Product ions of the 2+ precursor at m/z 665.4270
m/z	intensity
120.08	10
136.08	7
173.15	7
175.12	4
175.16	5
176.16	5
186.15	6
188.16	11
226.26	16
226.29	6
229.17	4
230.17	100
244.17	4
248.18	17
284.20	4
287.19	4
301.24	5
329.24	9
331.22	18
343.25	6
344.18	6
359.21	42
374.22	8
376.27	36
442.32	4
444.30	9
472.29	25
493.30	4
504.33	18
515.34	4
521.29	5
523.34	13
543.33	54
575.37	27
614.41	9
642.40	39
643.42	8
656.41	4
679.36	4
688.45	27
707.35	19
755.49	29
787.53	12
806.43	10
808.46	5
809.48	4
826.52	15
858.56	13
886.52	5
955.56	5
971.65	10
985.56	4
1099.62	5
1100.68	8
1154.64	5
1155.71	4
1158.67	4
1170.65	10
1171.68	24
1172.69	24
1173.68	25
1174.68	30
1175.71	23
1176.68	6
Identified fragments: 230.17 is cleaved tag | 284.20 is LAV internal | 331.22 is a1+ | 359.21 is b1+ | 376.27 is y1+ | 444.30 is a2+ | 472.29 is b2+ | 504.33 is y2+ | 515.34 is a3+ | 543.33 is b3+ | 575.37 is y3+ | 614.41 is a4+ | 642.40 is b4+ | 688.45 is y4+ | 755.49 is b5+ | 787.53 is y5+ | 826.52 is b6+ | 858.56 is y6+ | 971.65 is y7+
Proposed peptides: {"(tmt)-ELAVLAQK(tmt)": 0.99}
Mods: a TMT 6/10/11-plex tag on the N-terminus and a TMT 6/10/11-plex tag on K8; Theoretical neutral mass: 1328.8433 Da; Species: Homo sapiens; Order not fixed by the main ion series: none

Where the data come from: Taxon: Homo sapiens. Experimental condition: strain: SaOS-2; material: osteosarcoma cells; tmt mix: MST4 overexpression and empty vector control, three replicates each. Digestion: trypsin. Which instrument and fragmentation? Orbitrap Fusion and HCD.